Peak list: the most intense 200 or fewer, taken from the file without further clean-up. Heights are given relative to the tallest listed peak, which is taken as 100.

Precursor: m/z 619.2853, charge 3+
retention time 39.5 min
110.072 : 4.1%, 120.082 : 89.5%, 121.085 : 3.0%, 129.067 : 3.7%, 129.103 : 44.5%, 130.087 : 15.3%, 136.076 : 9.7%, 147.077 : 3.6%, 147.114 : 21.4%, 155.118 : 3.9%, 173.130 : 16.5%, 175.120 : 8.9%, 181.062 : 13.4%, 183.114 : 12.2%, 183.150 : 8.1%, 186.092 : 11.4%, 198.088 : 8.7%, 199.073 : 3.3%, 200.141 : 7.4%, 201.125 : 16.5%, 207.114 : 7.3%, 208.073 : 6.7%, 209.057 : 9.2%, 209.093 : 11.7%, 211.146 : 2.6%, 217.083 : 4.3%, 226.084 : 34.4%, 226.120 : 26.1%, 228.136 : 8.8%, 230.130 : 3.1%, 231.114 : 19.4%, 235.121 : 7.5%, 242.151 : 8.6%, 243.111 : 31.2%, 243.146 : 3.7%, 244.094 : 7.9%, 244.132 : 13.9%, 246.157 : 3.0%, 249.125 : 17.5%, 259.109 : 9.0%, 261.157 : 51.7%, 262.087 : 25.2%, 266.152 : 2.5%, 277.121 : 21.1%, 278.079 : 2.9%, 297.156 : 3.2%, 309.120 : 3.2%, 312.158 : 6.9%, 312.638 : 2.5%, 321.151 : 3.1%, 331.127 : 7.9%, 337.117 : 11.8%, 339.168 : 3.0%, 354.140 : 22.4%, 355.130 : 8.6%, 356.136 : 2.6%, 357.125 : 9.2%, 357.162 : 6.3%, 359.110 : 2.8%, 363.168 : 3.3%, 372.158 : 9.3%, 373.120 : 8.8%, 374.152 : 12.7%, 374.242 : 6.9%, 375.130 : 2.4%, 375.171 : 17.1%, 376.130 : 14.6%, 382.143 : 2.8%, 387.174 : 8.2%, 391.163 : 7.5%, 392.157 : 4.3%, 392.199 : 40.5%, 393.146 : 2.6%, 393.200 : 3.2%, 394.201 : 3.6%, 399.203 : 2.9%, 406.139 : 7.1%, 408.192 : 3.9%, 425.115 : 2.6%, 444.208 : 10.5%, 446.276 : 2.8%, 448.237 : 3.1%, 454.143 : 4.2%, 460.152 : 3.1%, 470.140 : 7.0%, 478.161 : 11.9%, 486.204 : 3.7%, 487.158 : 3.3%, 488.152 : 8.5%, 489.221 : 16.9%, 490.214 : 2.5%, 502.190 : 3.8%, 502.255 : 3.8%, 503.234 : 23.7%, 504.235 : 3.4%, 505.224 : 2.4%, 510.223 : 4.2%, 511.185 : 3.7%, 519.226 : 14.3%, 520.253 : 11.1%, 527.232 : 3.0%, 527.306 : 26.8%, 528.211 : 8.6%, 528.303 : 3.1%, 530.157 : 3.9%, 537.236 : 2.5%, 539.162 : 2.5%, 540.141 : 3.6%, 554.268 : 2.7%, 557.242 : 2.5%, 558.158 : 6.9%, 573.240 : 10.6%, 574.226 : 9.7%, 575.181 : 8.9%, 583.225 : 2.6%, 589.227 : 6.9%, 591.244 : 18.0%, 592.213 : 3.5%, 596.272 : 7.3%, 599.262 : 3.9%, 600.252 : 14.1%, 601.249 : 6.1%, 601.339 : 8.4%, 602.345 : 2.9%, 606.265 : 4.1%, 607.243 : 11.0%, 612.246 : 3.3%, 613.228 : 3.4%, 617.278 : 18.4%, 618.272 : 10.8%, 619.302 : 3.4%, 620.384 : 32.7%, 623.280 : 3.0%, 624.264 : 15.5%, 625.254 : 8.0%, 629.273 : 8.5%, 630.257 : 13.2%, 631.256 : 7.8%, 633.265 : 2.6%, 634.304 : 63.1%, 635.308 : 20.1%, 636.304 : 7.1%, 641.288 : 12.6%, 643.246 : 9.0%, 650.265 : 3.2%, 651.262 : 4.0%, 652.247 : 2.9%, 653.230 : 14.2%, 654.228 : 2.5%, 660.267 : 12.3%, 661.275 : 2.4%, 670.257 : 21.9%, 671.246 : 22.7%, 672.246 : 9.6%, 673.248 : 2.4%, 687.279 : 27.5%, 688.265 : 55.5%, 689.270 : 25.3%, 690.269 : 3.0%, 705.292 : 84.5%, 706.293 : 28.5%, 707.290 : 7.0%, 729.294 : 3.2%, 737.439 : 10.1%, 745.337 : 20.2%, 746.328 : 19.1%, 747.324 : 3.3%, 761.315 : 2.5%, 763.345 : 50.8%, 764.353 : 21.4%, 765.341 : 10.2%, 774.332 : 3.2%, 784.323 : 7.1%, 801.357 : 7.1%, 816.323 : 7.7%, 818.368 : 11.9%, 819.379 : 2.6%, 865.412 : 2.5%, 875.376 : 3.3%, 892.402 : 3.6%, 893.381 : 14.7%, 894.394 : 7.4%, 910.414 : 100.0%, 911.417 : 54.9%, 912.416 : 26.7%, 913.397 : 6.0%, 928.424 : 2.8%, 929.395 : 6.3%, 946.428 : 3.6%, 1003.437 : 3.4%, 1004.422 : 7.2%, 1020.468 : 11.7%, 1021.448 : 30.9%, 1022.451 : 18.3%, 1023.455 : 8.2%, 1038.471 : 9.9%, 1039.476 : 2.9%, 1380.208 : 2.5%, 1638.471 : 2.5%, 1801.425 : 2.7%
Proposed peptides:
1. ISENM(ox)NLQFENQMNK: 99%
Elemental formula: C76H122N22O28S2
Intensity explained: 62%
Protein's organism: Homo sapiens
Residues whose order the peaks leave open: I1-S2, E3-N4
Identified fragments:
- 120.082: imm F
- 121.085: imm F iso1
- 129.103: y1-H2O
- 130.087: y1-NH3
- 147.114: y1
- 173.130: a2
- 183.114: b2-H2O
- 199.073: internal-SE-H2O
- 200.141: internal-NL-CO
- 201.125: b2
- 217.083: internal-SE
- 226.084: internal-EN-H2O
- 228.136: internal-NL
- 242.151: internal-LQ
- 243.111: internal-NQ
- 243.146: y2-H2O
- 244.094: internal-EN
- 244.132: y2-NH3
- 249.125: internal-FE-CO
- 259.109: internal-FE-H2O
- 261.157: y2
- 262.087: internal-NM(ox)
- 277.121: internal-FE
- 312.158: b3-H2O
- 331.127: internal-SEN
- 374.152: internal-NQM
- 375.171: y3-NH3
- 376.130: internal-NM(ox)N
- 391.163: internal-FEN
- 392.199: y3
- 393.200: y3 iso1
- 444.208: b4
- 478.161: internal-SENM(ox)
- 503.234: y4-NH3
- 504.235: y4-NH3 iso1
- 519.226: internal-QFEN
- 520.253: y4
- 573.240: b5-H2O
- 574.226: b5-NH3
- 591.244: b5
- 617.278: y5-NH3
- 634.304: y5
- 635.308: y5 iso1
- 687.279: b6-H2O
- 688.265: b6-NH3
- 689.270: b6-NH3 iso1
- 690.269: b6-NH3 iso2
- 705.292: b6
- 706.293: b6 iso1
- 707.290: b6 iso2
- 745.337: y6-H2O
- 746.328: y6-NH3
- 747.324: y6-NH3 iso1
- 763.345: y6
- 764.353: y6 iso1
- 801.357: b7-NH3
- 818.368: b7
- 892.402: y7-H2O
- 893.381: y7-NH3
- 910.414: y7
- 911.417: y7 iso1
- 912.416: y7 iso2
- 928.424: b8-H2O
- 946.428: b8
- 1020.468: y8-H2O
- 1021.448: y8-NH3
- 1022.451: y8-NH3 iso1
- 1023.455: y8-NH3 iso2
- 1038.471: y8
- 1039.476: y8 iso1

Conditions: Biological source: Homo sapiens. The peptides result from digestion with trypsin. Precursor fragmentation: HCD.